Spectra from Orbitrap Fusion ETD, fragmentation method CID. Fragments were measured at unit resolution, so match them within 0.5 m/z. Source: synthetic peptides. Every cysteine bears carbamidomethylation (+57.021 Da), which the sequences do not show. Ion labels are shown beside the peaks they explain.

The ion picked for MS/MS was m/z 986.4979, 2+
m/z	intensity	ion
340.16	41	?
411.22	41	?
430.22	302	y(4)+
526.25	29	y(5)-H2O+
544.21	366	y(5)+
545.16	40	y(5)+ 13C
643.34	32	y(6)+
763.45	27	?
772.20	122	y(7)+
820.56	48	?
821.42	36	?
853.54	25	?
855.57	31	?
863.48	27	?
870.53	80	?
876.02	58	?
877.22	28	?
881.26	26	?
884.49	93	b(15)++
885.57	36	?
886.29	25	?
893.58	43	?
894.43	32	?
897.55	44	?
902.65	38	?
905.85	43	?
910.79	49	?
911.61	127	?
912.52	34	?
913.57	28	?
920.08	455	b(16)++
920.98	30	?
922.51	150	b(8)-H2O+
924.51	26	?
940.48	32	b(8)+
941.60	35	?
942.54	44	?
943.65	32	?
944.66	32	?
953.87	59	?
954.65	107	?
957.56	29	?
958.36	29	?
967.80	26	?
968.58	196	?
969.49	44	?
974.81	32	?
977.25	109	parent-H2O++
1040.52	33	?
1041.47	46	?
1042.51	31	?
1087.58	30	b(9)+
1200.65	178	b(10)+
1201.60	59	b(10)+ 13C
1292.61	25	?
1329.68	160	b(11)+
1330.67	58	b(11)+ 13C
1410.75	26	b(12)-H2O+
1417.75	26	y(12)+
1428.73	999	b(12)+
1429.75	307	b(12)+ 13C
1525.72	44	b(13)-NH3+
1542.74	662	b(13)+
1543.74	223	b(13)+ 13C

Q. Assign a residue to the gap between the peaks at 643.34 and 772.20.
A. The separation is 128.86, consistent with glutamate (E) at residue mass 129.04.

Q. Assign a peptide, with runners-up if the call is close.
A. VTLIQM(ox)THFLEVNPQAD (prob. 99%)

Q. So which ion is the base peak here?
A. m/z 1428.73 is labelled b(12)+, which refers to the first 12 residues (VTLIQMTHFLEV), charge 1+.

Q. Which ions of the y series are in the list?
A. y4, y5, y6, y7 and y12.